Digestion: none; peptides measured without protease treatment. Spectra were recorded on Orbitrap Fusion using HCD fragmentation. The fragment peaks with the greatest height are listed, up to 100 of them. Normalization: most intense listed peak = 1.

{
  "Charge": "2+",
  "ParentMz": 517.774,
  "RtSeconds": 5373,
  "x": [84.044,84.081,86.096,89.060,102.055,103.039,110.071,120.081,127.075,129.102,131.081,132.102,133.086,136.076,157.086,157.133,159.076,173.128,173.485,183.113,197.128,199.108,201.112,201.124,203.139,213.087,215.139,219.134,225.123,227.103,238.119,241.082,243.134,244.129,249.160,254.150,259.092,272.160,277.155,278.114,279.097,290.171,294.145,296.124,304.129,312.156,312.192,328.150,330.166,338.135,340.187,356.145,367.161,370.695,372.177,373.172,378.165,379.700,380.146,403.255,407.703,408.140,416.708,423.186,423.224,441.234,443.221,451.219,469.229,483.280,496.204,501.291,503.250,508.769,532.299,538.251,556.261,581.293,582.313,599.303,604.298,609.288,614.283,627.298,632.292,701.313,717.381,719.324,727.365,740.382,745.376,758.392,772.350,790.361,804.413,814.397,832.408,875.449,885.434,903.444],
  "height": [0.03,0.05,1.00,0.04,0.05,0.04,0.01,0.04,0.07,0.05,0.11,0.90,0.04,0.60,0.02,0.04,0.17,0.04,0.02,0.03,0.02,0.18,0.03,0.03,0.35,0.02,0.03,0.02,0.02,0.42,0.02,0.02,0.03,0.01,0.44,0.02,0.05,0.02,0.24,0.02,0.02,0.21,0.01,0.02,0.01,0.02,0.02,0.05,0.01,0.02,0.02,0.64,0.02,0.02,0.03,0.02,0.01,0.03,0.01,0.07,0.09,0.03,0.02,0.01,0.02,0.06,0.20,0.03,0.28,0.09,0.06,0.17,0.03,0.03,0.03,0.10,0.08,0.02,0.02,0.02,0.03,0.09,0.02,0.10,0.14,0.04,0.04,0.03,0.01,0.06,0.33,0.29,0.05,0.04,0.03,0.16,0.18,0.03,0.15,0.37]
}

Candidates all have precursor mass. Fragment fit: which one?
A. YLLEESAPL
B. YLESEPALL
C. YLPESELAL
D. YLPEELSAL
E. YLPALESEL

D, peptide YLPEELSAL.

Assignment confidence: 99%
Matched peaks: y1 132.102 | y2 203.139 | y3 290.171 | y4 403.255 | y5 532.299 | y7 758.392 | b2 277.155 | b4 503.250 | b5 632.292 | b6 745.376 | b7 832.408 | b8 903.444 | y3-H2O 272.160 | y7-H2O 740.382 | b5-H2O 614.283 | b6-H2O 727.365 | b7-H2O 814.397 | b8-H2O 885.434 | a2 249.160 | a5 604.298 | a6 717.381 | a7 804.413 | a8 875.449 | precursor-H2O^2 508.769 | internal-SA-CO 131.081 | internal-SA 159.076 | internal-LS-CO 173.128 | internal-LS-H2O 183.113 | internal-PE-CO 199.108 | internal-LS 201.124 | internal-EL-CO 215.139 | internal-EL-H2O 225.123 | internal-PE 227.103 | internal-EE-H2O 241.082 | internal-EL 243.134 | internal-EE 259.092 | internal-ELS-H2O 312.156 | internal-ELS 330.166 | internal-PEE-H2O 338.135 | internal-LPE 340.187 | internal-PEE 356.145 | internal-EEL 372.177 | internal-LPEE 469.229 | internal-PEELS 556.261 | internal-PEELSA 627.298 | imm E-H2O 84.044 | imm L/I 86.096 | imm E 102.055 | imm Y 136.076